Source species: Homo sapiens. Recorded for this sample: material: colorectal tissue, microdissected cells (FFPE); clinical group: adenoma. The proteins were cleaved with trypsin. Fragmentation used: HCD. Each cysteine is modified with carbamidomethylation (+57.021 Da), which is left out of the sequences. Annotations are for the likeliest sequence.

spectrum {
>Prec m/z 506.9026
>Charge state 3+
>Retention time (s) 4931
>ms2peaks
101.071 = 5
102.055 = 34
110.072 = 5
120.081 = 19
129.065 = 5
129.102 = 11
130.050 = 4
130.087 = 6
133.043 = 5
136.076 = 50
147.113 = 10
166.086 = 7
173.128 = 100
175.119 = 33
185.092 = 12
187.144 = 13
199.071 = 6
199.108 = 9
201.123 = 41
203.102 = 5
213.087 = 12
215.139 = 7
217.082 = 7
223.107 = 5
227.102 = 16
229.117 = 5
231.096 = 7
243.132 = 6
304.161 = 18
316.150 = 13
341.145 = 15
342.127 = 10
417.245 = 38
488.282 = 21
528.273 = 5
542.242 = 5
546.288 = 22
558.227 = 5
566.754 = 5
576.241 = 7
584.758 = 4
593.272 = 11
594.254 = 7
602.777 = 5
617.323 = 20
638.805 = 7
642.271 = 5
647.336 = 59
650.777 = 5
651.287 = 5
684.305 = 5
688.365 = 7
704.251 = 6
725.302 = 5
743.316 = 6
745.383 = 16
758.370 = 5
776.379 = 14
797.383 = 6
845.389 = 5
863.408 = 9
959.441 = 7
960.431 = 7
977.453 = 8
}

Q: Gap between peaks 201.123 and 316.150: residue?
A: The spacing of 115.027 matches aspartate (D), whose residue mass is 115.027.

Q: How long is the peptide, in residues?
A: Peptide length = 13 residues.

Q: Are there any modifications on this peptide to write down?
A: No, none.

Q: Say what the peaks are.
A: [(173.128, "a2"), (647.336, "y5"), (201.123, "b2"), (417.245, "y3"), (102.055, "imm(E)"), (175.119, "y1"), (546.288, "y4"), (304.161, "y2"), (227.102, "internal PE"), (341.145, "internal PEN"), (776.379, "y6"), (316.150, "b3"), (185.092, "internal DP-CO"), (213.087, "internal DP"), (593.272, "y10-H2O(2+)"), (342.127, "internal DPE"), (863.408, "y7"), (199.108, "internal PE-CO"), (977.453, "y8"), (231.096, "internal ET"), (960.431, "y8-NH3"), (959.441, "y8-H2O"), (215.139, "internal EL-CO"), (217.082, "internal SE"), (243.132, "internal EL"), (743.316, "b7"), (199.071, "internal SE-H2O"), (203.102, "internal ET-CO"), (229.117, "internal LD"), (758.370, "y6-H2O"), (542.242, "b5"), (528.273, "y4-H2O")]

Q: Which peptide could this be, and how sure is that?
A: SLDPENSETELER
Chance of being right: 99%

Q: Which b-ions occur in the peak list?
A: b2, b3, b5 and b7.